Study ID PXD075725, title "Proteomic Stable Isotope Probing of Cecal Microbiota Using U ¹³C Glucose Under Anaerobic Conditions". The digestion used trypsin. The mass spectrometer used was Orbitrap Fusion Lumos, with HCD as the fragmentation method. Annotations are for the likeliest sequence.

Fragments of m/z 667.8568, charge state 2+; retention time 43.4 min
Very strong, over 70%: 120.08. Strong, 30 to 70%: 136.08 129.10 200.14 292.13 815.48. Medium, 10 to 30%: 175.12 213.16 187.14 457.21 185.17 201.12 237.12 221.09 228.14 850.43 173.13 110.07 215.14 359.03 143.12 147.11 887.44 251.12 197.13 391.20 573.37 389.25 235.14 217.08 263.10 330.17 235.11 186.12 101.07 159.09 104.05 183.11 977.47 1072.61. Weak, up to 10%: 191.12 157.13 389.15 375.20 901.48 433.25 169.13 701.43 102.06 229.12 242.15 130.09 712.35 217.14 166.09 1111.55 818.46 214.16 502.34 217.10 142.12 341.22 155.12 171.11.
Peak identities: 120.08 [imm. F]; 292.13 [a3]; 815.48 [y7]; 175.12 [y1]; 573.37 [y5]; 389.25 [y3]; 263.10 [b2]; 235.11 [a2]; 101.07 [imm. Q]; 1072.61 [y10]; 389.15 [b4-H2O]; 701.43 [y6]; 502.34 [y4]
Proposed peptide: FDGSINQAITIR, probability 0.99
PTMs: none
Monoisotopic mass: 1333.6990 Da
Precursor mass error: +0.0 ppm
Cleavages seen: 7 of 11
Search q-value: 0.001
Neutral mass: 1333.699 Da
Peptide ends: one end was not made by the enzyme
Residues whose order the peaks leave open: F1-D2, G3-I5, T10-I11